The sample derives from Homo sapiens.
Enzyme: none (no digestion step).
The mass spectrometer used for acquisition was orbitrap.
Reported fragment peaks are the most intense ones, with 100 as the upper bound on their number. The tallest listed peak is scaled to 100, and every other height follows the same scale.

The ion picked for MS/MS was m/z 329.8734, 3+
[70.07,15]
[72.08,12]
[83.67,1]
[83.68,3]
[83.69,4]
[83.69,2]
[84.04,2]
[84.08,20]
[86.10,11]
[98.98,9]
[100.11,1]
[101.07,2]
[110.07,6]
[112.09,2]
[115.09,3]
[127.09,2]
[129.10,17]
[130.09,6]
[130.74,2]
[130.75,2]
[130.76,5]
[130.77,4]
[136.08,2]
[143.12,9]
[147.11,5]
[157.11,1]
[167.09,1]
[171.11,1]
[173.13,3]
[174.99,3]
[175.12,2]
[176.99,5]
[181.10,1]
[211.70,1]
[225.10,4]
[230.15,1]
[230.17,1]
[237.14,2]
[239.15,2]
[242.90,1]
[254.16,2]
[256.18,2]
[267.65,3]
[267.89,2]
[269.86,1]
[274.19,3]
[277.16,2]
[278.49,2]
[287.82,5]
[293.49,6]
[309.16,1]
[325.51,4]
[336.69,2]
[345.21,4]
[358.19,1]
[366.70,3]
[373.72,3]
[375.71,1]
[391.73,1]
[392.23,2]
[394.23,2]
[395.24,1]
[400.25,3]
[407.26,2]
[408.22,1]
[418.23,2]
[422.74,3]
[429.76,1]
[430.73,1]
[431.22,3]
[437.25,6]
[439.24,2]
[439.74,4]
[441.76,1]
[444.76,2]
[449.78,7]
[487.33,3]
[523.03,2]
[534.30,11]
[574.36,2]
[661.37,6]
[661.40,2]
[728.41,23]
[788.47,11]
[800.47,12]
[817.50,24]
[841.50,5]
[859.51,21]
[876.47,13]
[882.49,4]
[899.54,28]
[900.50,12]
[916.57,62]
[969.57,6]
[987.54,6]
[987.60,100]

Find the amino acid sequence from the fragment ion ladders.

Charge 3+ and m/z 329.8734 put the neutral mass of the precursor at 986.598 Da.

Here is the y series, read from the C-terminus and starting from water plus a proton (19.018):
y1 147.11: +128.09 = K
y(n) 487.33: +340.22 = a stretch of undetermined residues
y(n) 574.36: +87.03 = S
y(n) 661.40: +87.04 = S
y(n) 817.50: +156.10 = R
y(n) 916.57: +99.07 = V
Delta mass, final y ion to intact peptide (MH+): 71.04 = A

The b ions, taken from the N-terminus, build up from a proton (1.007):
b2 171.11: +170.10 = perhaps A + V, or G + L/I (order unknown)
b(n) 728.41: +557.30 = a stretch of undetermined residues
b(n) 841.50: +113.09 = L/I
Beyond the last b ion, up to the whole peptide (MH+, less water): 128.10 = K

The complement of y 487.33 lies 227.13 from b 728.41: perhaps A + R, or L/I + N, or Q + V (order unknown)

Putting the steps together: AVRSS<227.13>LK. This is not a full sequence. L = Leu or Ile.

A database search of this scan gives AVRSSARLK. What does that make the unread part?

227.13 = AR (calculated 227.138)
Whole peptide: calculated 986.599 Da, measured 986.598.

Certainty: 99%
Matched peaks: 147.11 = y1 | 487.33 = y4 | 574.36 = y5 | 661.40 = y6 | 817.50 = y7 | 916.57 = y8 | 171.11 = b2 | 728.41 = b7 | 841.50 = b8 | 129.10 = y1-H2O | 130.09 = y1-NH3 | 800.47 = y7-NH3 | 400.25 = y7-H2O++ | 899.54 = y8-NH3 | 449.78 = y8-H2O++ | 143.12 = a2 | 987.60 = precursor | 72.08 = imm. V | 84.08 = imm. K-NH3 | 86.10 = imm. L/I | 112.09 = imm. R-NH3